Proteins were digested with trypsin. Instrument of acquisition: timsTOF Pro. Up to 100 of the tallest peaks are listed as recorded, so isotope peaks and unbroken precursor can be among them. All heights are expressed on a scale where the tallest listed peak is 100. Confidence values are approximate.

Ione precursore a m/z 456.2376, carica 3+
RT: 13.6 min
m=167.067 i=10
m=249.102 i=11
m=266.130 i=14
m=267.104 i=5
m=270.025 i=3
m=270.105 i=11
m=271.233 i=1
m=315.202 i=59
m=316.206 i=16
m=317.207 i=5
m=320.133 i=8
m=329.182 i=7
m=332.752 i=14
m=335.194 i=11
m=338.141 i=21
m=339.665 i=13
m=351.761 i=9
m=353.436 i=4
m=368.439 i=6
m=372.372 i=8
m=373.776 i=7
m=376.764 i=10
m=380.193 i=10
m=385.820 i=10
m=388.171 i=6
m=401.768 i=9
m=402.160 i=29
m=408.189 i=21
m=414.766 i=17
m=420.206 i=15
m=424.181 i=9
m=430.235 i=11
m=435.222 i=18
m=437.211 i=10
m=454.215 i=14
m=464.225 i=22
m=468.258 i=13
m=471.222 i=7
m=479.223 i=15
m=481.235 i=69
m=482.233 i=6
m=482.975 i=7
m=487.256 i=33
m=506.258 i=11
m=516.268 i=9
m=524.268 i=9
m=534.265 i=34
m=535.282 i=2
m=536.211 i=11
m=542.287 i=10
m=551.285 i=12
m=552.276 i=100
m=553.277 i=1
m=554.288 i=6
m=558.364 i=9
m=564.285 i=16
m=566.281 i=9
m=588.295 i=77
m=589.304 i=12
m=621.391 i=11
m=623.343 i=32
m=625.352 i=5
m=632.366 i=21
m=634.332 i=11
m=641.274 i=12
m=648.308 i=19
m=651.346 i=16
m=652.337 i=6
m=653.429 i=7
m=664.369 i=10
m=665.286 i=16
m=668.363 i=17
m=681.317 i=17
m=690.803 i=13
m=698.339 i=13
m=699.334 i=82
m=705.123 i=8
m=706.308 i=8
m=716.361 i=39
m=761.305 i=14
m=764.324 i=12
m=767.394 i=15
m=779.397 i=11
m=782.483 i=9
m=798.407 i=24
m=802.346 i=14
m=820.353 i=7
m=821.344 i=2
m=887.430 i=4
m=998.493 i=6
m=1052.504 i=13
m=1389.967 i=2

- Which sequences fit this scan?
  TIHEAVQTGDPAK
Probability: 99%

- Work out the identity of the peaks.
  y3 = 315.20; y3 M+1 = 316.21; y3 M+2 = 317.21; internal VQT = 329.18; internal IHE = 380.19; internal QTGD = 402.16; y4 = 430.24; y9-NH3++ = 435.22; internal HEAV = 437.21; b4 = 481.24; y5 = 487.26; b5-H2O = 534.27; b5 = 552.28; b5 M+1 = 553.28; b11-H2O++ = 566.28; y6 = 588.30; y6 M+1 = 589.30; b6 = 651.35; y7-H2O = 698.34; y7-NH3 = 699.33; y7 = 716.36; b7 = 779.40; y8-NH3 = 798.41; y10-NH3 = 998.49; b10 = 1052.50

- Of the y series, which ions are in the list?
  y3, y4, y5, y6 and y7.